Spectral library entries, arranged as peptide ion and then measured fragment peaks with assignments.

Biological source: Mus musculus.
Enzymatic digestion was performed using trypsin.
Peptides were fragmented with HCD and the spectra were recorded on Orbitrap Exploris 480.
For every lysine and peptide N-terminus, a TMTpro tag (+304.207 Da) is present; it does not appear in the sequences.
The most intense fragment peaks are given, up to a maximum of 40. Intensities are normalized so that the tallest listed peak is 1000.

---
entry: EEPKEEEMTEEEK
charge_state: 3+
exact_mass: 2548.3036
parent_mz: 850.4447
peaks:
  173.150: 136
  230.171: 1000
  233.181: 222
  248.195: 199
  305.215: 395  # intact tag
  388.290: 169
  434.259: 529  # b1
  436.232: 218
  451.322: 467  # y1
  535.306: 187  # a2
  544.311: 147
  563.302: 851  # b2
  580.365: 310  # y2
  630.383: 349
  675.875: 142  # b6²⁺
  709.407: 358  # y3
  740.399: 356  # b7²⁺
  751.950: 183
  754.454: 148
  832.021: 199
  838.451: 270  # y4
  841.028: 513
  844.778: 165  # p-NH3³⁺
  920.964: 137  # b10²⁺
  939.499: 316  # y5
  985.985: 184
  994.017: 270  # y11²⁺
  994.518: 422  # y11²⁺+i
  1050.506: 177
  1070.540: 177  # y6
  1123.561: 204
  1187.593: 138
  1188.597: 236
  1194.603: 228
  1195.098: 388
  1197.101: 743
  1199.589: 172  # y7
  1831.915: 149
  1832.907: 198
  2237.069: 194
Probability correct: 0.99